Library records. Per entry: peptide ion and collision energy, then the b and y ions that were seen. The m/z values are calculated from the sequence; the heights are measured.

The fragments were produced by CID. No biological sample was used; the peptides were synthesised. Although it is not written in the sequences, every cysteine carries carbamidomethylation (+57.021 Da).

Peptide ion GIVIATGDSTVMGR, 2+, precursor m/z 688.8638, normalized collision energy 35
232.140 | 15 [y2+]; 270.181 | 15 [b3+]; 363.181 | 37 [y3+]; 383.182 | 16 [y7++]; 383.265 | 16 [b4+]; 454.302 | 28 [b5+]; 462.216 | 21 [y9++]; 462.249 | 21 [y4+]; 554.277 | 18 [y11++]; 555.350 | 46 [b6+];
563.297 | 16 [y5+]; 603.811 | 22 [y12++]; 612.372 | 13 [b7+]; 650.329 | 21 [y6+]; 660.353 | 10 [y13++]; 727.398 | 11 [b8+]; 765.356 | 27 [y7+]; 814.430 | 17 [b9+]; 822.377 | 100 [y8+]; 915.478 | 21 [b10+];
923.425 | 88 [y9+]; 994.462 | 60 [y10+]; 1014.547 | 23 [b11+]; 1107.546 | 22 [y11+]; 1145.587 | 28 [b12+]; 1202.609 | 4 [b13+]; 1206.615 | 1 [y12+]

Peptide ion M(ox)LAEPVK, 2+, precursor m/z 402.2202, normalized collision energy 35
147.113 | 8 [y1+]; 246.181 | 1 [y2+]; 261.127 | 23 [b2+]; 272.160 | 1 [y5++]; 328.703 | 1 [y6++]; 332.164 | 11 [b3+]; 343.234 | 21 [y3+]; 461.206 | 12 [b4+]; 472.277 | 15 [y4+]; 543.314 | 100 [y5+];
558.259 | 1 [b5+]; 656.398 | 9 [y6+]; 657.328 | 13 [b6+]

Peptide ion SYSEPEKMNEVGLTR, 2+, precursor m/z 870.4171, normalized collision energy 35
251.103 | 1 [b2+]; 276.167 | 2 [y2+]; 338.135 | 5 [b3+]; 389.251 | 2 [y3+]; 411.187 | 1 [b7++]; 446.272 | 17 [y4+]; 460.237 | 1 [y8++]; 467.177 | 3 [b4+]; 524.284 | 15 [y9++]; 545.341 | 22 [y5+];
564.230 | 2 [b5+]; 588.806 | 3 [y10++]; 598.250 | 1 [b10++]; 637.332 | 91 [y11++]; 674.383 | 9 [y6+]; 676.295 | 3 [b12++]; 693.273 | 26 [b6+]; 701.853 | 8 [y12++]; 732.837 | 2 [b13++]; 745.369 | 34 [y13++];
783.361 | 2 [b14++]; 788.426 | 42 [y7+]; 821.368 | 5 [b7+]; 826.901 | 16 [y14++]; 919.467 | 60 [y8+]; 952.408 | 10 [b8+]; 1047.562 | 32 [y9+]; 1066.451 | 3 [b9+]; 1176.604 | 9 [y10+]; 1195.494 | 9 [b10+];
1273.657 | 100 [y11+]; 1294.562 | 6 [b11+]; 1351.583 | 2 [b12+]; 1402.699 | 3 [y12+]; 1464.667 | 2 [b13+]; 1489.732 | 7 [y13+]; 1565.715 | 3 [b14+]

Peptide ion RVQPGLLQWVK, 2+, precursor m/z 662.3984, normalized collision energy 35
246.181 | 10 [y2+]; 256.177 | 2 [b2+]; 326.200 | 2 [b6++]; 337.205 | 1 [y5++]; 382.742 | 6 [b7++]; 384.235 | 30 [b3+]; 422.258 | 1 [y7++]; 432.261 | 21 [y3+]; 446.772 | 7 [b8++]; 470.784 | 1 [y8++];
481.288 | 2 [b4+]; 538.310 | 6 [b5+]; 539.811 | 45 [b9++]; 560.319 | 7 [y4+]; 584.348 | 1 [y10++]; 589.346 | 10 [b10++]; 651.394 | 29 [b6+]; 673.403 | 6 [y5+]; 764.478 | 33 [b7+]; 786.487 | 1 [y6+];
843.509 | 1 [y7+]; 892.536 | 100 [b8+]; 940.561 | 18 [y8+]; 1068.620 | 1 [y9+]; 1078.616 | 44 [b9+]; 1167.688 | 2 [y10+]; 1177.684 | 39 [b10+]

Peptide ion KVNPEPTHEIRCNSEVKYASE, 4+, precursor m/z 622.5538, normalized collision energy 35
220.137 | 1 [b4++]; 228.171 | 4 [b2+]; 235.092 | 11 [y2+]; 284.658 | 1 [b5++]; 299.148 | 1 [y5++]; 306.130 | 3 [y3+]; 333.184 | 1 [b6++]; 342.214 | 5 [b3+]; 348.682 | 1 [y6++]; 382.536 | 1 [b10+++];
383.708 | 1 [b7++]; 413.203 | 1 [y7++]; 434.570 | 2 [b11+++]; 439.266 | 3 [b4+]; 448.207 | 1 [y11+++]; 452.238 | 14 [b8++]; 469.193 | 5 [y4+]; 487.914 | 2 [b12+++]; 513.741 | 3 [y9++]; 516.759 | 11 [b9++];
525.928 | 6 [b13+++]; 554.939 | 14 [b14+++]; 568.309 | 36 [b5+]; 573.301 | 5 [b10++]; 593.756 | 4 [y10++]; 597.288 | 17 [y5+]; 608.284 | 7 [y15+++]; 630.976 | 10 [b16+++]; 651.352 | 3 [b11++]; 665.362 | 2 [b6+];
671.806 | 12 [y11++]; 683.650 | 6 [y17+++]; 696.356 | 17 [y6+]; 728.029 | 34 [b18+++]; 728.348 | 34 [y12++]; 731.367 | 5 [b12++]; 751.708 | 23 [b19+++]; 754.015 | 100 [y19+++]; 766.409 | 19 [b7+]; 780.718 | 29 [b20+++];
792.870 | 66 [y13++]; 825.399 | 7 [y7+]; 861.399 | 39 [y14++]; 896.426 | 19 [b15++]; 903.468 | 3 [b8+]; 911.923 | 14 [y15++]; 912.431 | 14 [y8+]; 945.960 | 31 [b16++]; 960.449 | 79 [y16++]; 1010.007 | 3 [b17++];
1024.971 | 5 [y17++]; 1026.474 | 4 [y9+]; 1032.511 | 1 [b9+]; 1073.497 | 33 [y18++]; 1091.539 | 1 [b18++]; 1130.519 | 1 [y19++]; 1145.595 | 1 [b10+]; 1170.574 | 1 [b20++]; 1186.505 | 1 [y10+]; 1342.606 | 1 [y11+];
1455.690 | 1 [y12+]; 1584.732 | 1 [y13+]; 1721.791 | 1 [y14+]

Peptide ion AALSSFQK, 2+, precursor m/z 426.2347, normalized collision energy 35
143.081 | 18 [b2+]; 147.113 | 4 [y1+]; 255.140 | 1 [y4++]; 256.166 | 22 [b3+]; 275.171 | 1 [y2+]; 343.198 | 10 [b4+]; 355.198 | 73 [y6++]; 390.716 | 5 [y7++]; 422.240 | 1 [y3+]; 509.272 | 19 [y4+];
577.298 | 1 [b6+]; 596.304 | 79 [y5+]; 705.357 | 10 [b7+]; 709.388 | 100 [y6+]; 780.425 | 5 [y7+]

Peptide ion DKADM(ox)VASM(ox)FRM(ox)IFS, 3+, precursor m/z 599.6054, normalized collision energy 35
244.129 | 1 [b2+]; 253.118 | 6 [y2+]; 315.166 | 1 [b3+]; 335.173 | 1 [y5++]; 338.652 | 1 [b6++]; 366.202 | 1 [y3+]; 374.171 | 2 [b7++]; 408.707 | 1 [y6++]; 417.687 | 1 [b8++]; 430.193 | 1 [b4+];
482.225 | 2 [y7++]; 491.204 | 3 [b9++]; 513.238 | 2 [y4+]; 525.741 | 2 [y8++]; 564.739 | 22 [b10++]; 577.229 | 3 [b5+]; 610.794 | 1 [y10++]; 642.789 | 2 [b11++]; 669.339 | 1 [y5+]; 676.297 | 1 [b6+];
684.311 | 1 [y11++]; 716.307 | 9 [b12++]; 741.825 | 1 [y12++]; 747.334 | 2 [b7+]; 772.849 | 100 [b13++]; 777.344 | 1 [y13++]; 816.407 | 1 [y6+]; 834.366 | 1 [b8+]; 841.391 | 1 [y14++]; 846.383 | 54 [b14++];
963.443 | 1 [y7+]; 981.402 | 1 [b9+]; 1050.475 | 1 [y8+]; 1121.512 | 1 [y9+]; 1128.470 | 1 [b10+]; 1284.571 | 1 [b11+]

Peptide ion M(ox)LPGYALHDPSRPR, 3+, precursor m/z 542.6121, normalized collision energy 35
175.119 | 8 [y1+]; 258.156 | 4 [y4++]; 261.127 | 100 [b2+]; 272.172 | 88 [y2+]; 306.682 | 79 [y5++]; 358.180 | 29 [b3+]; 364.196 | 5 [y6++]; 415.201 | 3 [b4+]; 428.273 | 7 [y3+]; 432.725 | 8 [y7++];
450.226 | 7 [b8++]; 489.267 | 18 [y8++]; 507.739 | 35 [b9++]; 515.305 | 49 [y4+]; 524.786 | 89 [y9++]; 578.264 | 5 [b5+]; 599.782 | 3 [b11++]; 606.318 | 18 [y10++]; 612.358 | 54 [y5+]; 634.828 | 38 [y11++];
649.301 | 8 [b6+]; 677.832 | 4 [b12++]; 726.359 | 4 [b13++]; 727.385 | 8 [y6+]; 762.385 | 3 [b7+]; 864.443 | 1 [y7+]; 899.444 | 2 [b8+]; 977.528 | 1 [y8+]; 1014.471 | 16 [b9+]; 1048.565 | 1 [y9+];
1211.628 | 1 [y10+]

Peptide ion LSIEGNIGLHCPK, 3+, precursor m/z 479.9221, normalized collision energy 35
147.113 | 1 [y1+]; 201.123 | 6 [b2+]; 244.166 | 1 [y2+]; 271.131 | 1 [y4++]; 314.207 | 1 [b3+]; 327.673 | 1 [y5++]; 356.184 | 1 [y6++]; 404.196 | 1 [y3+]; 412.726 | 1 [y7++]; 443.250 | 3 [b4+];
469.747 | 3 [y8++]; 498.258 | 15 [y9++]; 500.271 | 1 [b5+]; 517.785 | 1 [b10++]; 541.255 | 1 [y4+]; 562.779 | 19 [y10++]; 614.314 | 1 [b6+]; 619.322 | 100 [y11++]; 646.327 | 1 [b12++]; 654.339 | 5 [y5+];
662.838 | 21 [y12++]; 711.361 | 1 [y6+]; 784.420 | 1 [b8+]; 824.445 | 1 [y7+]; 995.509 | 1 [y9+]